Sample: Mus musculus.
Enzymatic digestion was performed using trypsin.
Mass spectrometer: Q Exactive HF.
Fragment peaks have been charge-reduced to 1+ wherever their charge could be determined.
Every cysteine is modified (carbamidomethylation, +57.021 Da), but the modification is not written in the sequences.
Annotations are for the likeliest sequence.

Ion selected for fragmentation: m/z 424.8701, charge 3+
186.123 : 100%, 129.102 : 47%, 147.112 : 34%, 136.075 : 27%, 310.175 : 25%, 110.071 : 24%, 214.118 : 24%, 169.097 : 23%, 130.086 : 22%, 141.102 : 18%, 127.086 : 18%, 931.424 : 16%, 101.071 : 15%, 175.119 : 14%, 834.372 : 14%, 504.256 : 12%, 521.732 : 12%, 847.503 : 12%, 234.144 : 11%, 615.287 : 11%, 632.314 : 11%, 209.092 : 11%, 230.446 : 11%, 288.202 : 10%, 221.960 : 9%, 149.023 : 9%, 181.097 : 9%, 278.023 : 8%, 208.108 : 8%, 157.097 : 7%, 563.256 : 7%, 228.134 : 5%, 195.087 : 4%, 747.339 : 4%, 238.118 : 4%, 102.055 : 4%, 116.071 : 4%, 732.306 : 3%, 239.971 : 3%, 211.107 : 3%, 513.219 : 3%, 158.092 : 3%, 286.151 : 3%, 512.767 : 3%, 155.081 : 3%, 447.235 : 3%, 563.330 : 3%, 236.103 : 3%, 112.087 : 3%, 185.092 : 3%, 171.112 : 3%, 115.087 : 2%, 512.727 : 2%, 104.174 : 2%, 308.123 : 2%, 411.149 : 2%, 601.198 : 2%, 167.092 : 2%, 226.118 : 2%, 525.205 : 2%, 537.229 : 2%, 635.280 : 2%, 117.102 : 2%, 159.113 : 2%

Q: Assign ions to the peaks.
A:
a2: 186.123
y1-H2O: 129.102
y1: 147.112
imm(Y): 136.075
y2: 310.175
imm(H): 110.071
b2: 214.118
y1-NH3: 130.086
y8: 931.424
imm(Q): 101.071
y7: 834.372
y4: 504.256
y9-NH3++: 521.732
y5-NH3: 615.287
y5: 632.314
int. PS-CO: 157.097
int. VQ: 228.134
int. GH: 195.087
y6: 747.339
y3: 447.235
int. PS: 185.092
int. GH-CO: 167.092
int. QP: 226.118

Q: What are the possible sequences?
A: NVQPSDQGHYK
Assignment confidence: 0.99